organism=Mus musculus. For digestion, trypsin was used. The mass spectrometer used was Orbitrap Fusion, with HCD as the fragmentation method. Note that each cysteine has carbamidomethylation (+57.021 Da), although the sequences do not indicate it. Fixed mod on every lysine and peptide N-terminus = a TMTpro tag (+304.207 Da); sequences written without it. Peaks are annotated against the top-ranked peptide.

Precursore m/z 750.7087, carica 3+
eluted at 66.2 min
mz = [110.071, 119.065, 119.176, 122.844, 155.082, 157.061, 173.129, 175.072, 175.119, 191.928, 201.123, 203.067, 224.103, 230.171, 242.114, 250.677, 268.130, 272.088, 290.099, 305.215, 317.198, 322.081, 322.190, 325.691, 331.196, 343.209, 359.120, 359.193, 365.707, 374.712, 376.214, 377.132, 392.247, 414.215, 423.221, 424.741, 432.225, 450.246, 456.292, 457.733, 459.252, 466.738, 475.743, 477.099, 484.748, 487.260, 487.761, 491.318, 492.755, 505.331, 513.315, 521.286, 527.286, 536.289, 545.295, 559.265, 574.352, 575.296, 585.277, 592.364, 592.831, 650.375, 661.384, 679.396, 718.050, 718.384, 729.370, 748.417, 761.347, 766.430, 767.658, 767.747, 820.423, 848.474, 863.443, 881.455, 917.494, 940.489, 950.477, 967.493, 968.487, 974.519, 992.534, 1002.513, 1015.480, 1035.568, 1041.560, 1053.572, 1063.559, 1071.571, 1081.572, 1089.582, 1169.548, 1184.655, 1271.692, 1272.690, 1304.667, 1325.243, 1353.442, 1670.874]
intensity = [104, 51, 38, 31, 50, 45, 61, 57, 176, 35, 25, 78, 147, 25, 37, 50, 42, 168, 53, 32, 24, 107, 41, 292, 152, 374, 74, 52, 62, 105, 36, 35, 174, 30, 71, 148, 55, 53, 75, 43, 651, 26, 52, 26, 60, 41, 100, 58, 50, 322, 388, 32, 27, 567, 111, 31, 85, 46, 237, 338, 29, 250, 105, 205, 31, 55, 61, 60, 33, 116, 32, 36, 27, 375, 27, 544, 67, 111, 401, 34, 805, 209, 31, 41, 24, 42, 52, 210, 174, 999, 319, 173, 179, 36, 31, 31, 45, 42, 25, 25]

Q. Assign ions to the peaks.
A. 1071.57 y11-H3PO4, 968.49 b7, 459.25 y9-H3PO4^2, 536.29 y11-H3PO4^2, 881.46 b6, 950.48 b7-H2O, 513.32 y5, 848.47 y8, 343.21 y3, 592.36 b3, 505.33 b2, 1081.57 b8, 325.69 y6^2, 650.38 y6, 585.28 y11^2, 1053.57 a8, 974.52 y10-H3PO4, 679.40 b4, 1169.55 y11, 175.12 y1, 1063.56 b8-H2O, 392.25 b1, 272.09 internal SSD-H2O, 424.74 y8^2, 766.43 b5, 940.49 a7, 322.08 internal PGS(ph), 661.38 b4-H2O, 110.07 immonium H, 487.76 y10-H3PO4^2, 574.35 b3-H2O, 203.07 internal SD, 456.29 y4, 917.49 y9-H3PO4, 173.13 internal LS-CO, 748.42 b5-H2O, 175.07 internal SS, 718.38 precursor-H3PO4^3 13C, 290.10 internal SSD, 155.08 internal PG, 1304.67 b11-H3PO4, 157.06 internal SS-H2O, 376.21 y7^2, 1184.66 y12-H3PO4, 377.13 internal SSSD, 305.22 intact tag, 1272.69 y13-H3PO4 13C, 718.05 precursor-H3PO4^3, 1271.69 y13-H3PO4, 592.83 y12-H3PO4^2, 863.44 b6-H2O, 820.42 b14-H3PO4^2, 201.12 internal LS, 1015.48 y9

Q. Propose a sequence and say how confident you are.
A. SLSSSDSLPGS(ph)PTHGLPAR, 0.99

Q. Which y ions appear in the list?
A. y1, y3, y4, y5, y6, y7, y8, y9 and y11.

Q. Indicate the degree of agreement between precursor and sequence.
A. m/z (calc) = 750.7077; error = +1.3 ppm.

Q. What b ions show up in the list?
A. b1, b2, b3, b4, b5, b6, b7 and b8.

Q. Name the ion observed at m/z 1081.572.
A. The peak at m/z 1081.572 is b8: the first 8 residues (SLSSSDSL), charge 1+.